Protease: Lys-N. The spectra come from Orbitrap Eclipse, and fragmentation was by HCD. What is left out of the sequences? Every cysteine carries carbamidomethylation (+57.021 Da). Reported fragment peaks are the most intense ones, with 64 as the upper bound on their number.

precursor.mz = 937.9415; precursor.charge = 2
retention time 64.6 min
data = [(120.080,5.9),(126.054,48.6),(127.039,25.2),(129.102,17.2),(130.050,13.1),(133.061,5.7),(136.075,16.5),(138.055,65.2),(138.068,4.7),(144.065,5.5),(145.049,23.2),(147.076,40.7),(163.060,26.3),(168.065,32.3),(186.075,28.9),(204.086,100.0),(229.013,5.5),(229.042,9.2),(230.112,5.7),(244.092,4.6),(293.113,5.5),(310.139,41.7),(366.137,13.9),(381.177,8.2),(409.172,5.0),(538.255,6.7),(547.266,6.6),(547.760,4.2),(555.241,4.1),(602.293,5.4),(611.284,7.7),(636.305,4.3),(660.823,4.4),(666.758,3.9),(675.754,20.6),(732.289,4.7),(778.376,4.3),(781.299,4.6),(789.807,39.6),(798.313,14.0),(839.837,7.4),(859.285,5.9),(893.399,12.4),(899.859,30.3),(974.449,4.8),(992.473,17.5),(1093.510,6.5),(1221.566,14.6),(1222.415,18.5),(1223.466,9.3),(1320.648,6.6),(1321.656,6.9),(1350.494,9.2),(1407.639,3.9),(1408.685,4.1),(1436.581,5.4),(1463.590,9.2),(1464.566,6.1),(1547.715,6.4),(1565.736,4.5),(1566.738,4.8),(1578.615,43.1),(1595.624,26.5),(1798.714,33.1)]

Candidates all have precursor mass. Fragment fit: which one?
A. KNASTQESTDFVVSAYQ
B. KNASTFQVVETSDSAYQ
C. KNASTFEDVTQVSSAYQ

Option: C; peptide: KNASTFEDVTQVSSAYQ. Count of matched b and y ions: 4 for A, 4 for B and 14 for C.

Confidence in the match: 99%
Identified fragments:
m/z 310.139: y2
m/z 147.076: y1
m/z 992.473: b9
m/z 136.075: imm. Y
m/z 1221.566: b11
m/z 130.050: y1-NH3
m/z 893.399: b8
m/z 381.177: y3
m/z 611.284: b11^2+
m/z 1321.656: b12 isotope
m/z 538.255: b10-H2O^2+
m/z 547.266: b10^2+
m/z 1320.648: b12
m/z 1093.510: b10
m/z 1547.715: b15-H2O
m/z 120.080: imm. F
m/z 293.113: y2-NH3
m/z 602.293: b11-H2O^2+
m/z 409.172: internal-SSAY
m/z 1566.738: b15 isotope
m/z 974.449: b9-H2O
m/z 1565.736: b15
m/z 660.823: b12^2+
m/z 778.376: b7
m/z 636.305: y6-H2O
m/z 555.241: y5